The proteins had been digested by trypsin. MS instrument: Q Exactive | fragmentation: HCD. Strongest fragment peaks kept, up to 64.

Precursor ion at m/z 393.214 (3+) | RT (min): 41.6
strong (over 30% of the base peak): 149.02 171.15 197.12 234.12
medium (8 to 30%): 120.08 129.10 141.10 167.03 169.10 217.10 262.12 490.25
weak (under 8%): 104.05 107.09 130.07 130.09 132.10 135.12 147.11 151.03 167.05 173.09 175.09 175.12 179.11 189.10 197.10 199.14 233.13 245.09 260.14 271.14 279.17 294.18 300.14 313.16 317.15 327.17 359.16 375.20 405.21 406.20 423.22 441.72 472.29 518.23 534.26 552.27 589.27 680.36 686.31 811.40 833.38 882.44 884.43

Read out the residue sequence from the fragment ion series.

Since the precursor at m/z 393.214 has charge 3+, its neutral mass is 1176.620 Da.

The y ions, taken from the C-terminus, build up from water plus a proton (19.018):
y1 147.11: +128.09 = K
y2 294.18: +147.07 = F
y3 423.22: +129.04 = E
y4 552.27: +129.05 = E
y5 680.36: +128.09 = K
y6 811.40: +131.04 = M
y7 882.44: +71.04 = A
Intact peptide (MH+) less the final y ion: 295.19 = residues left unassigned

Combined: <gap 295.19>AMKEEFK. These steps give only the mass of each gap.

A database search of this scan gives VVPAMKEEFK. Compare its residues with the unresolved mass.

Gap 295.19 -> VVP (295.190)
The peptide's calculated mass is 1176.621 Da.

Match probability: 99%
Marked peaks:
- a2, 171.15
- immonium F, 120.08
- y1-H2O, 129.10
- y8++, 490.25
- y2, 294.18
- b2, 199.14
- y1, 147.11
- y7, 882.44
- y6, 811.40
- y8+++, 327.17
- y7++, 441.72
- y1-NH3, 130.09
- y5, 680.36
- y4, 552.27
- y6++, 406.20
- immonium M, 104.05
- int. PAM, 300.14
- int. PAMKEE, 686.31
- y3-H2O, 405.21
- y4-H2O, 534.26
- y3, 423.22
- int. MKEE, 518.23